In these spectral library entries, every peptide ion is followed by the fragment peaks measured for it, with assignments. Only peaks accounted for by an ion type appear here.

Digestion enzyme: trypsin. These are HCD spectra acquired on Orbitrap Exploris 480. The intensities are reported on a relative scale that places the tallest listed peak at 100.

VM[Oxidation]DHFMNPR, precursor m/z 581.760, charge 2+
664.323 (100.0) y5
549.761 (94.7) prec-CH4SO^2
110.071 (82.0) imm. H
517.255 (57.8) y4
916.409 (55.5) y7
401.195 (50.8) y6^2
500.228 (49.4) y4-NH3
801.382 (45.9) y6
532.226 (35.5) y8^2
272.172 (32.1) y2
458.709 (26.3) y7^2
175.119 (23.7) y1
255.146 (21.8) y2-NH3
386.215 (21.7) y3
253.094 (19.6) internal-DH
225.098 (15.8) internal-DH-CO
999.446 (12.0) y8-CH4SO
471.202 (10.0) a4
183.113 (9.6) b2-CH4SO
435.199 (9.4) b4-CH4SO
369.189 (8.5) y3-NH3
400.161 (7.7) internal-DHF
247.111 (6.8) b2
285.135 (6.8) internal-HF
120.081 (6.8) imm. F
499.196 (6.6) b4
298.140 (6.5) b3-CH4SO
362.138 (6.2) b3
112.087 (6.2) imm. R-NH3
827.351 (6.1) b7-CH4SO
263.070 (6.0) internal-M[Oxidation]D
891.347 (5.7) b7
449.704 (5.6) y7-H2O^2
573.256 (5.0) prec-H2O^2+i
572.750 (5.0) prec-H2O^2
158.093 (4.6) y1-NH3
523.221 (4.0) y8-H2O^2
257.139 (3.9) internal-HF-CO
Probability: 99%

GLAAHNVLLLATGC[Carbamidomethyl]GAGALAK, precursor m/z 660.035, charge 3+
889.529 (100.0) b9
776.441 (79.9) b8
804.405 (71.6) y9
663.359 (49.0) b7
905.450 (46.9) y10
587.353 (42.0) y7
147.113 (39.4) y1
129.102 (38.4) y1-H2O
110.071 (35.4) imm. H
402.709 (32.9) y9^2
976.488 (30.4) y11
171.113 (28.8) b2
444.224 (28.0) y10-H2O^2
143.118 (25.7) a2
747.383 (24.4) y8
564.289 (21.4) b6
958.470 (21.3) y11-H2O
1002.612 (19.9) b10
218.150 (17.4) y2
331.234 (17.2) y3
242.150 (17.0) b3
201.124 (16.7) y2-NH3
1089.568 (15.9) y12
388.725 (15.3) b8^2
130.086 (15.1) y1-NH3
459.293 (15.1) y5
445.267 (14.2) b9^2
200.140 (13.8) y2-H2O
Probability: 99%

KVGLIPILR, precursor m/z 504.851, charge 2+
781.528 (100.0) y7
880.597 (44.1) y8
498.340 (34.1) y4
175.119 (14.0) y1
611.423 (13.7) y5
481.313 (8.9) y4-NH3
288.204 (8.7) y2
724.509 (6.9) y6
591.386 (6.9) b6-NH3
211.144 (6.3) b2-NH3
228.170 (5.3) b2
483.365 (4.5) a5
210.160 (3.9) b2-H2O
271.177 (3.7) y2-NH3
511.361 (3.3) b5
200.175 (3.1) a2
268.166 (2.7) b3-NH3
324.228 (2.7) internal-LIP
270.181 (2.4) internal-VGL
381.249 (2.2) b4-NH3
284.197 (1.6) internal-GLI
Probability: 99%

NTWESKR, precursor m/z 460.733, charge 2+
705.367 (100.0) y5
519.288 (74.1) y4
175.119 (37.0) y1
188.103 (36.5) a2
159.092 (36.5) imm. W
390.246 (30.8) y3
216.098 (17.6) b2
403.711 (17.2) y6^2
353.187 (12.3) y5^2
452.221 (11.1) prec-NH3^2
260.140 (10.0) internal-TW-CO
806.416 (9.4) y6
344.674 (8.8) y5-NH3^2
688.342 (7.4) y5-NH3
501.278 (7.2) y4-H2O
451.729 (6.5) prec-H2O^2
288.134 (5.7) internal-TW
112.087 (5.3) imm. R-NH3
198.088 (5.0) b2-H2O
394.706 (4.8) y6-H2O^2
303.214 (4.3) y2
158.092 (3.8) y1-NH3
270.124 (3.7) internal-TW-H2O
373.218 (3.7) y3-NH3
298.118 (3.5) internal-WE-H2O
687.351 (3.3) y5-H2O
384.165 (2.7) b3-H2O
316.130 (2.6) internal-WE
502.265 (2.5) y4-NH3
216.135 (2.4) internal-SK
199.071 (2.4) b2-NH3
402.176 (2.0) b3
788.402 (1.4) y6-H2O
Probability: 99%

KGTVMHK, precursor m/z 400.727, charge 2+
129.102 (100.0) y1-H2O
110.071 (94.5) imm. H
147.113 (49.1) y1
672.349 (48.8) y6
130.086 (29.0) y1-NH3
284.172 (24.8) y2
654.340 (23.9) b6
266.162 (22.3) y2-H2O
415.212 (13.9) y3
392.214 (13.6) prec-NH3^2
636.326 (11.7) b6-H2O
269.107 (9.8) internal-MH
615.330 (8.1) y5
500.253 (7.7) b5-NH3
517.281 (6.7) b5
169.097 (6.7) b2-NH3
186.123 (6.5) b2
637.312 (6.3) b6-NH3
514.277 (5.5) y4
499.264 (5.1) b5-H2O
Probability: 99%